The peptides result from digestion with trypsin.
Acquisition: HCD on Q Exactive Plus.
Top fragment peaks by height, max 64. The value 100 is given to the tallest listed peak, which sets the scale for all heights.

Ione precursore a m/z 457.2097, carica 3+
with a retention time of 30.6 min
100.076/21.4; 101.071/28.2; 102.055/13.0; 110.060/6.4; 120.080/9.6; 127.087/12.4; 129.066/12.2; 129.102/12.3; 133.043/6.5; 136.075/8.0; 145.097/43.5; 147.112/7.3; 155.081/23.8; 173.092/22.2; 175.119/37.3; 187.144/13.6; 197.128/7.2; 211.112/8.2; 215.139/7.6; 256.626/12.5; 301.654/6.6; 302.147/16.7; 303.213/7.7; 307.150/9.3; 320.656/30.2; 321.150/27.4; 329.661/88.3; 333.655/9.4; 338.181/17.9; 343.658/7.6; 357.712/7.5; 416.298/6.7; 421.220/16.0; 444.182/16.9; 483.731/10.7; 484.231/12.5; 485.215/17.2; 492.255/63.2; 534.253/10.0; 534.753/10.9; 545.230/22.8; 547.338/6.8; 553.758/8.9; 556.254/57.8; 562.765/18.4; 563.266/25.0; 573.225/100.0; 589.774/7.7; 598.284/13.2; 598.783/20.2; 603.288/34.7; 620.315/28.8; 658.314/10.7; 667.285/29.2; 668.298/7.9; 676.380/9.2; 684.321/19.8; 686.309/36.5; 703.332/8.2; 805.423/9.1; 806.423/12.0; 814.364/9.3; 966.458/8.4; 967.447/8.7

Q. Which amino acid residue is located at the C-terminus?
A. Arginine (R).

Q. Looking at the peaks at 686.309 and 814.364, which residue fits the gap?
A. A difference of 128.055 is observed; it matches glutamine (Q), residue mass 128.059.

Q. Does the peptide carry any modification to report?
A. Yes. On the peptide: oxidation on M9.

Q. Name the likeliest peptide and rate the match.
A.
1. GDRDELQAM[+15.9949]YR (almost certain, 99%)

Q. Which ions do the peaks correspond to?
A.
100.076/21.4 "n/a"; 101.071/28.2 "imm Q"; 102.055/13.0 "imm E"; 110.060/6.4 "n/a"; 120.080/9.6 "n/a"; 127.087/12.4 "n/a"; 129.066/12.2 "n/a"; 129.102/12.3 "n/a"; 133.043/6.5 "n/a"; 136.075/8.0 "imm Y"; 145.097/43.5 "n/a"; 147.112/7.3 "n/a"; 155.081/23.8 "n/a"; 173.092/22.2 "n/a"; 175.119/37.3 "y1"; 187.144/13.6 "n/a"; 197.128/7.2 "n/a"; 211.112/8.2 "n/a"; 215.139/7.6 "n/a"; 256.626/12.5 "n/a"; 301.654/6.6 "n/a"; 302.147/16.7 "n/a"; 303.213/7.7 "n/a"; 307.150/9.3 "n/a"; 320.656/30.2 "n/a"; 321.150/27.4 "n/a"; 329.661/88.3 "n/a"; 333.655/9.4 "n/a"; 338.181/17.9 "y2"; 343.658/7.6 "b6^2"; 357.712/7.5 "n/a"; 416.298/6.7 "n/a"; 421.220/16.0 "y3-64"; 444.182/16.9 "b4"; 483.731/10.7 "n/a"; 484.231/12.5 "n/a"; 485.215/17.2 "y3"; 492.255/63.2 "y4-64"; 534.253/10.0 "n/a"; 534.753/10.9 "n/a"; 545.230/22.8 "a5"; 547.338/6.8 "n/a"; 553.758/8.9 "n/a"; 556.254/57.8 "y4"; 562.765/18.4 "n/a"; 563.266/25.0 "n/a"; 573.225/100.0 "b5"; 589.774/7.7 "n/a"; 598.284/13.2 "n/a"; 598.783/20.2 "n/a"; 603.288/34.7 "n/a"; 620.315/28.8 "y5-64"; 658.314/10.7 "a6"; 667.285/29.2 "y5-17"; 668.298/7.9 "b6-18"; 676.380/9.2 "n/a"; 684.321/19.8 "n/a"; 686.309/36.5 "b6"; 703.332/8.2 "n/a"; 805.423/9.1 "n/a"; 806.423/12.0 "n/a"; 814.364/9.3 "b7"; 966.458/8.4 "n/a"; 967.447/8.7 "n/a"

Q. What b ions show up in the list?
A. b4, b5, b6 and b7.

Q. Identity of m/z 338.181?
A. m/z 338.181 = y2; the last 2 residues (YR), charge 1+.

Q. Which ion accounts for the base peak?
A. You are looking at b5 at m/z 573.225, which corresponds to the first 5 residues (GDRDE), charge 1+.